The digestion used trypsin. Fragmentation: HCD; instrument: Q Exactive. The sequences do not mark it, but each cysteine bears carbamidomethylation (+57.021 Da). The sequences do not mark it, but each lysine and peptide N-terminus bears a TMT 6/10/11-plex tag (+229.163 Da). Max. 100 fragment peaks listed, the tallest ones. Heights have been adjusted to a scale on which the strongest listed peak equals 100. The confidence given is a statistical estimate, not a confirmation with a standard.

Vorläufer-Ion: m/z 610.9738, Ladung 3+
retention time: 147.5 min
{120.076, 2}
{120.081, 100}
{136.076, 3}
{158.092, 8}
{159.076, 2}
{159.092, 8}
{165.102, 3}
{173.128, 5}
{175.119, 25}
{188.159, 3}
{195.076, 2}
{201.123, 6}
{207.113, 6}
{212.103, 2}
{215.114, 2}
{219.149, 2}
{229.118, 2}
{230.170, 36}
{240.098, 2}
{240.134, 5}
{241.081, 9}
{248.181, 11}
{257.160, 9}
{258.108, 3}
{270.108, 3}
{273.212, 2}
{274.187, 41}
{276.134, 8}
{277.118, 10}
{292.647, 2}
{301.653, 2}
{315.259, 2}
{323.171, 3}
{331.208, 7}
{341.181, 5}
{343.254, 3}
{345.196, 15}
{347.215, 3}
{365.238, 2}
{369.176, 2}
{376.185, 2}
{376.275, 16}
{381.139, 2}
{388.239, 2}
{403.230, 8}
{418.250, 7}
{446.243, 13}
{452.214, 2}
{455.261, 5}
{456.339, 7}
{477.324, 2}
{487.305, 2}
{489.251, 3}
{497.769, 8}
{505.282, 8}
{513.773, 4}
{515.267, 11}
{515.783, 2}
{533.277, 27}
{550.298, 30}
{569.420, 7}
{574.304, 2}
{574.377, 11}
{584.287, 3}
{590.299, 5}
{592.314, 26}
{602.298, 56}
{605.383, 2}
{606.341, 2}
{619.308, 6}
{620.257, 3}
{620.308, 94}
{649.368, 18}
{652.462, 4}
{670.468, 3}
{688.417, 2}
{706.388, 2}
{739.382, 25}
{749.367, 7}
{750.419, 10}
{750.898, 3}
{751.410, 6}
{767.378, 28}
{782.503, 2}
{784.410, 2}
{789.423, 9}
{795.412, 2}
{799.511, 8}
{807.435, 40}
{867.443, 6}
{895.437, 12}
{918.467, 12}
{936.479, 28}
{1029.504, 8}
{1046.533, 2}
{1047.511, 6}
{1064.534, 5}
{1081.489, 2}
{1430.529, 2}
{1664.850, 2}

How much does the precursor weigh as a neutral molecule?
Evaluating 3 × (m/z − 1.00728) gives 1829.900 Da.

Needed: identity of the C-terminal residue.
R, that is, arginine.

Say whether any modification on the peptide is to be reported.
No reportable modification.

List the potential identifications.
DTSSFQEGTVFEVR (prob. 0.99)

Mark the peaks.
m/z 120.081: imm. F
m/z 620.308: b4
m/z 602.298: b4-H2O
m/z 274.187: y2
m/z 807.435: y7
m/z 230.170: intact tag
m/z 550.298: y4
m/z 767.378: b5
m/z 936.479: y8
m/z 533.277: b3
m/z 592.314: a4
m/z 175.119: y1
m/z 739.382: a5
m/z 649.368: y5
m/z 345.196: b1
m/z 446.243: b2
m/z 918.467: y8-H2O
m/z 895.437: b6
m/z 515.267: b3-H2O
m/z 277.118: int(FE)
m/z 750.419: y6
m/z 789.423: y7-H2O
m/z 257.160: y2-NH3
m/z 403.230: y3
m/z 158.092: y1-NH3
m/z 505.282: a3
m/z 276.134: int(FQ)
m/z 749.367: b5-H2O
m/z 418.250: a2
m/z 1047.511: y9-NH3
m/z 867.443: a6
m/z 201.123: int(TV)
m/z 173.128: int(TV-CO)
m/z 1064.534: y9
m/z 258.108: int(QE)
m/z 1046.533: y9-H2O
m/z 159.076: int(GT)
m/z 240.098: int(QE-H2O)
m/z 229.118: int(EV)
m/z 376.185: int(VFE)